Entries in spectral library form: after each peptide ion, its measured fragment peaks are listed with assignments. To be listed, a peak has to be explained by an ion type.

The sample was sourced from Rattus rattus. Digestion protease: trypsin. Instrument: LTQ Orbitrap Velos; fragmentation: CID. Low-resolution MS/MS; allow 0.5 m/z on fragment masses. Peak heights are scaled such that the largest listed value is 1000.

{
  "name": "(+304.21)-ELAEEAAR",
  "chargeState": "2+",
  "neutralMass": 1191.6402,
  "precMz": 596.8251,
  "ms2": [[175.1, 77, "y1"], [317.3, 271, "y3"], [406.3, 51, "a1"], [428.3, 41, "y4-H2O"], [434.3, 728, "b1"], [435.3, 95, "b1 13C"], [446.3, 433, "y4"], [447.4, 63, "y4 13C"], [519.3, 86, "a2"], [547.3, 238, "b2"], [548.4, 63, "b2 13C"], [575.3, 49, "y5"], [618.4, 225, "b3"], [646.4, 470, "y6"], [647.3, 100, "y6 13C"], [747.5, 350, "b4"], [748.5, 90, "b4 13C"], [759.5, 1000, "y7"], [760.5, 335, "y7 13C"], [876.5, 333, "b5"], [877.5, 92, "b5 13C"], [947.7, 158, "b6"], [948.6, 59, "b6 13C"], [1018.6, 157, "b7"], [1019.6, 50, "b7 13C"]]
}
Match confidence: 99%

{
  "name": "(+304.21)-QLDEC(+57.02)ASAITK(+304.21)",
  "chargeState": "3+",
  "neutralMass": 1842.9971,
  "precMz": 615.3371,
  "ms2": [[451.4, 496, "y1"], [452.4, 78, "y1 13C"], [511.3, 93, "b6^2"], [545.8, 325, "b7-H2O^2"], [546.4, 195, "b2"], [552.4, 961, "y2"], [553.5, 192, "y2 13C"], [581.5, 1000, "b8-H2O^2"], [646.8, 186, "b9^2"], [647.5, 200, "y3-H2O"], [665.5, 345, "y3"], [666.5, 83, "y3 13C"], [697.6, 549, "b10^2 or y10-H2O^2"], [706.4, 125, "y10^2"], [790.5, 38, "b4"], [823.6, 48, "y5"], [1021.6, 50, "b6"], [1179.6, 162, "b8"], [1180.6, 81, "b8 13C"]]
}
Match confidence: 99%

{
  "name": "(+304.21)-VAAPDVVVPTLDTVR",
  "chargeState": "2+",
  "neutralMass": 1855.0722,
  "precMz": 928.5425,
  "ms2": [[375.4, 104, "y3"], [376.4, 124, "a1"], [404.4, 476, "b1"], [405.4, 44, "b1 13C"], [447.4, 27, "a2"], [475.4, 477, "b2"], [476.4, 66, "b2 13C"], [518.4, 69, "a3"], [546.4, 566, "b3"], [547.4, 95, "b3 13C"], [758.6, 214, "b5"], [759.6, 42, "b5 13C"], [784.6, 31, "y7-NH3"], [801.6, 389, "y7"], [802.6, 121, "y7 13C"], [857.6, 93, "b6"], [858.7, 34, "b6 13C"], [900.7, 144, "y8"], [901.7, 63, "y8 13C"], [956.7, 128, "b7"], [957.7, 53, "b7 13C"], [999.7, 118, "y9"], [1000.7, 75, "y9 13C"], [1055.8, 217, "b8"], [1056.7, 127, "b8 13C"], [1098.7, 349, "y10"], [1099.7, 178, "y10 13C"], [1213.7, 39, "y11"], [1214.7, 28, "y11 13C"], [1292.8, 24, "y12-H2O"], [1310.8, 1000, "y12"], [1311.7, 723, "y12 13C"], [1381.8, 249, "y13"], [1382.8, 178, "y13 13C"], [1452.9, 607, "y14"], [1453.8, 473, "y14 13C"], [1481.8, 38, "b12"], [1482.9, 41, "b12 13C"]]
}
Match confidence: 99%

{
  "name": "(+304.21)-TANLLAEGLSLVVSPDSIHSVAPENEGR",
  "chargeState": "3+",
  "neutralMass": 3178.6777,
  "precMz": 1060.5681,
  "ms2": [[538.1, 199, "b8^2"], [548.4, 133, "y10^2"], [591.4, 165, "b3"], [701.4, 823, "y6"], [702.5, 220, "y6 13C"], [704.4, 268, "b4"], [754.8, 266, "y14^2"], [772.6, 1000, "y7"], [773.5, 255, "y7 13C"], [798.3, 167, "y15^2"], [817.7, 622, "b5"], [818.7, 167, "b5 13C"], [871.6, 194, "y8"], [888.7, 377, "b6"], [889.7, 174, "b6 13C"], [958.6, 535, "y9"], [959.6, 226, "y9 13C"], [1017.7, 427, "b7"], [1018.8, 120, "b7 13C"], [1074.8, 315, "b8"], [1075.7, 261, "b8 13C"], [1095.7, 789, "y10"], [1096.7, 287, "y10 13C"], [1112.1, 295, "b19^2"], [1155.5, 108, "b20^2"], [1187.8, 358, "b9"], [1188.8, 146, "b9 13C"], [1196.0, 227, "b21-H2O^2"], [1240.6, 203, "b22^2"], [1295.8, 204, "y12"], [1486.9, 180, "b12"], [1507.8, 861, "y14"], [1508.8, 522, "y14 13C"], [1586.0, 282, "b13"], [1587.0, 175, "b13 13C"], [1594.8, 496, "y15"], [1595.7, 408, "y15 13C"], [1693.9, 471, "y16"], [1694.8, 338, "y16 13C"], [1792.9, 98, "y17"], [1794.0, 106, "y17 13C"]]
}
Match confidence: 99%